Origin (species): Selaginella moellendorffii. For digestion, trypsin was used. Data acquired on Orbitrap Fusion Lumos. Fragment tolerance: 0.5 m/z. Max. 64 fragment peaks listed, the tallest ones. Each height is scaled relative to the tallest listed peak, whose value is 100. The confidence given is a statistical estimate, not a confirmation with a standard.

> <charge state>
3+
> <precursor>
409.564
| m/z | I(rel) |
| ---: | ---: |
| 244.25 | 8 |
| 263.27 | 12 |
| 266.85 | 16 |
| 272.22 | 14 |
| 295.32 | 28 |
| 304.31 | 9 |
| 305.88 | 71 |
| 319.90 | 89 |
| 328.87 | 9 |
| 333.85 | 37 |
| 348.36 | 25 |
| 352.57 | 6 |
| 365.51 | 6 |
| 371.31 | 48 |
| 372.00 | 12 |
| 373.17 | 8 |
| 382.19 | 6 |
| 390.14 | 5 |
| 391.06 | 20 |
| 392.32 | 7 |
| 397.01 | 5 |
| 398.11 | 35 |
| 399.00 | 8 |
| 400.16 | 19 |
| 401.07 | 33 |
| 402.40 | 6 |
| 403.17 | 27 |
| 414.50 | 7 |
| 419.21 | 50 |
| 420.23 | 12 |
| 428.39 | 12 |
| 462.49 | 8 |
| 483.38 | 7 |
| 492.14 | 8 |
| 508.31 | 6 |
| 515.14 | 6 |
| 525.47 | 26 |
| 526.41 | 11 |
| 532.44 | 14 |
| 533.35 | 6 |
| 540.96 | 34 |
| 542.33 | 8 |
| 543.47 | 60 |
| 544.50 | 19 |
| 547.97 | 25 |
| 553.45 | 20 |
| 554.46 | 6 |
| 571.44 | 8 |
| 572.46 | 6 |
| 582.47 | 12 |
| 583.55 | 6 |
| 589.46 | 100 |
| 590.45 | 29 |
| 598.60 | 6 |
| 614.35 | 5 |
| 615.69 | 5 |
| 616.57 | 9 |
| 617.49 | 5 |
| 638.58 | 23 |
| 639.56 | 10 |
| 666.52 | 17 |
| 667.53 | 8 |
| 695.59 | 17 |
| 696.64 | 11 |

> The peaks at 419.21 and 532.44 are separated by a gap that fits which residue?
The gap amounts to 113.23; the matching residue is leucine or isoleucine (L/I) at residue mass 113.08.

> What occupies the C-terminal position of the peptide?
It is arginine (R).

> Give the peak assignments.
589.46 = y5; 319.90 = b6(2+); 419.21 = y3; 590.45 = y5 iso1; 295.32 = y5(2+) or b3-18; 525.47 = b5; 348.36 = b7(2+); 638.58 = b6; 695.59 = b7; 266.85 = y4(2+); 532.44 = y4; 428.39 = b4; 263.27 = b5(2+); 420.23 = y3 iso1; 526.41 = b5 iso1; 639.56 = b6 iso1; 304.31 = y2; 462.49 = b9(2+); 533.35 = y4 iso1

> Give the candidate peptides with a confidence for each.
  AKLDPLGLDER	confident